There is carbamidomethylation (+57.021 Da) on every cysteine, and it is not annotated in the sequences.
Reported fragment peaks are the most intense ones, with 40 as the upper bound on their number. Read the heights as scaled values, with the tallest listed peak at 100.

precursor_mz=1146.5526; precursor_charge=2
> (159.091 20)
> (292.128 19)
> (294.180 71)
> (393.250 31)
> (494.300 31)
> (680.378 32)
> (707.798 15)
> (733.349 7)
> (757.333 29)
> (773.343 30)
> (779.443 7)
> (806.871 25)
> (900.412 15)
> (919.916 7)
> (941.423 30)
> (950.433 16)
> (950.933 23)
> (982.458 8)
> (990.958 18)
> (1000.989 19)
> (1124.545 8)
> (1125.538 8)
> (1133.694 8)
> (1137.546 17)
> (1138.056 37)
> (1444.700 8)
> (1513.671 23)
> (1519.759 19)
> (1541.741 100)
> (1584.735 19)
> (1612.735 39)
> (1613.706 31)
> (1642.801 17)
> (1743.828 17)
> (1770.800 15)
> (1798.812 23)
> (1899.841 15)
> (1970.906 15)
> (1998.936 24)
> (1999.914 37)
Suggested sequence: YQGSLTTPPCSEAVVWTVFK with a sodium ion in place of a proton (+21.982 Da) (unlocalised) [90%]
Precursor neutral mass: 2291.091 Da
Labelled peaks: immonium W at 159.091; b2 at 292.128; y2 at 294.180; y3 at 393.250; y4 at 494.300; y5 at 680.378; b7-H2O at 733.349; y6 at 779.443; y18^2 at 1000.989; precursor-H2O^2 at 1137.546; precursor-NH3^2 at 1138.056; y12 at 1444.700; b14 at 1513.671; y13 at 1541.741; a15 at 1584.735; b15 at 1612.735; y14 at 1642.801; y15 at 1743.828; b16 at 1798.812; b17 at 1899.841; b18 at 1998.936

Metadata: This one is from Nezara viridula. For digestion, trypsin was used. The instrument used was Q Exactive Plus.